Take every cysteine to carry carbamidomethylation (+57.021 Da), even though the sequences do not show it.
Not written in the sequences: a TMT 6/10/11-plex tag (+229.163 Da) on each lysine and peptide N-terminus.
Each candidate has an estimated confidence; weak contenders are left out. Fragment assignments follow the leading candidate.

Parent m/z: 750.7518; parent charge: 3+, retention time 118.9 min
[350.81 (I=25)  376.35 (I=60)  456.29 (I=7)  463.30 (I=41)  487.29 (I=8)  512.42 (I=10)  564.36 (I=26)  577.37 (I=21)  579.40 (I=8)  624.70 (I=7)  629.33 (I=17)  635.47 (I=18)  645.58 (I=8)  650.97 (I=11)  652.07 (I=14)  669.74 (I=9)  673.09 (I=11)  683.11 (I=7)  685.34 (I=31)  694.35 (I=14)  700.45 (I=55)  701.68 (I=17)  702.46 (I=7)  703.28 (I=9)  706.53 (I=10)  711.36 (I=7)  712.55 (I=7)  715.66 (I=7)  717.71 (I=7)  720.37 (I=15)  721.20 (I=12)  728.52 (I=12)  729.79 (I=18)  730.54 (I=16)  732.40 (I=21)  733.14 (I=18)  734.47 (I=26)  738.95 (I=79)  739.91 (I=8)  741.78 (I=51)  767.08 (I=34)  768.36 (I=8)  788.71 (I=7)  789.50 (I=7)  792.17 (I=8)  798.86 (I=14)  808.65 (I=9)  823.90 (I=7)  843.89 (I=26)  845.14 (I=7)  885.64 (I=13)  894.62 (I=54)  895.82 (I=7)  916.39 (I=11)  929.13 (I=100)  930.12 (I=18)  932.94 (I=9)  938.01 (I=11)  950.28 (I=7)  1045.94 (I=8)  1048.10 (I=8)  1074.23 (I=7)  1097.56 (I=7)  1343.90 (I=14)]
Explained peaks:
376.35 y1
463.30 y2
564.36 y3
635.47 y4
1097.56 y8
487.29 b3
629.33 b5
700.45 b6
350.81 b6 2+
456.29 b8 2+
577.37 b10 2+
650.97 b11 2+
694.35 b12 2+
808.65 b14 2+
843.89 b15 2+
894.62 b16 2+
938.01 b17 2+
732.40 y5-H2O
767.08 y12-H2O 2+
685.34 b12-H2O 2+
741.78 b13-H2O 2+
885.64 b16-H2O 2+
929.13 b17-H2O 2+
Best match: SAVAAAPNIEFSIDATSK
ID confidence: confident, 99%
Close rivals: -
PTMs: only the fixed ones; Chemical formula: C94[13C]8H166N22[15N]2O32; Calculated mass: 2249.2309 Da; Precursor error: +1.2 ppm; Share of listed intensity explained: 57%; Cleavages seen: 11 of 17; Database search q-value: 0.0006; Species: Paratrimastix pyriformis; Termini: one end was not made by the enzyme

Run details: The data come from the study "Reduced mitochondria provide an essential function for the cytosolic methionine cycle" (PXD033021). Material from Paratrimastix pyriformis was analysed. Recorded for this sample: material: cells; tmt channels: differential centrifugation subcellular fractions (LOPIT). The peptides come from proteins digested with trypsin. MS2 spectra: CID, acquired on Orbitrap Fusion. Low-resolution MS/MS; allow 0.5 m/z on fragment masses.